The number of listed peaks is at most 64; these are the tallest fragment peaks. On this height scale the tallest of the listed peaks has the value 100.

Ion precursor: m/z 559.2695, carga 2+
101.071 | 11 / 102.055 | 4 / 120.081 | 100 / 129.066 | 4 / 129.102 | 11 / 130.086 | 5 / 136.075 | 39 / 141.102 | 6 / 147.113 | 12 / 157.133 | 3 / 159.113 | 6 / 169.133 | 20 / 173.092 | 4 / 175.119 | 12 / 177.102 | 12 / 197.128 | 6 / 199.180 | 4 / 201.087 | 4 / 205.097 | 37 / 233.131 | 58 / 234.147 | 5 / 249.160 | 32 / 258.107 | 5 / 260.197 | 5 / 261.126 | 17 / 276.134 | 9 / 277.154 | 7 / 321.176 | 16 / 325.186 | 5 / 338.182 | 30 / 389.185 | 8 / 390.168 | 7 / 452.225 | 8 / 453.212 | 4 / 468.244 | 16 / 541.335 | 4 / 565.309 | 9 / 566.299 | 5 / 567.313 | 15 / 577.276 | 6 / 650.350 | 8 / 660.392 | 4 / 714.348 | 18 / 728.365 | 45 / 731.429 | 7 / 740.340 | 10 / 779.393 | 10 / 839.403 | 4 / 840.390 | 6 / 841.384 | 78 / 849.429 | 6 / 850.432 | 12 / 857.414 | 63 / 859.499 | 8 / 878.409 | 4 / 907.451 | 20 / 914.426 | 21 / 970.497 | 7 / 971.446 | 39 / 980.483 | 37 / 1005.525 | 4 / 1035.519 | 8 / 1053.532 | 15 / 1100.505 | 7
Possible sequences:
- YITYEC(cam)LR | high
Elemental formula: C50H76N12O15S
Calculated monoisotopic mass: 1116.5274 Da
Precursor error: -2.6 ppm
Matched intensity: 19%
Bonds covered: 4 of 7
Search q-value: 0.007
Measured neutral mass: 1116.524 Da
Matched peaks: y(1) 175.119; y(4) 577.276; y(5) 740.340; y(6) 841.384; b(2) 277.154; a(2) 249.160; imm. E 102.055; imm. Y 136.075

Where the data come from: The origin of the sample is Nicotiana benthamiana. Recorded for this sample: material: leaf nuclear fractions and isolated Cajal bodies; extract: fluorescence-activated sorted nuclei and particles, crosslink reversed; method: label-free, Orbitrap Exploris 480, top20 HCD; pooled peak list. Enzymatic digestion was performed using trypsin. These are deconvoluted peaks, so an ion of higher charge, the precursor included, can appear at its 1+ m/z.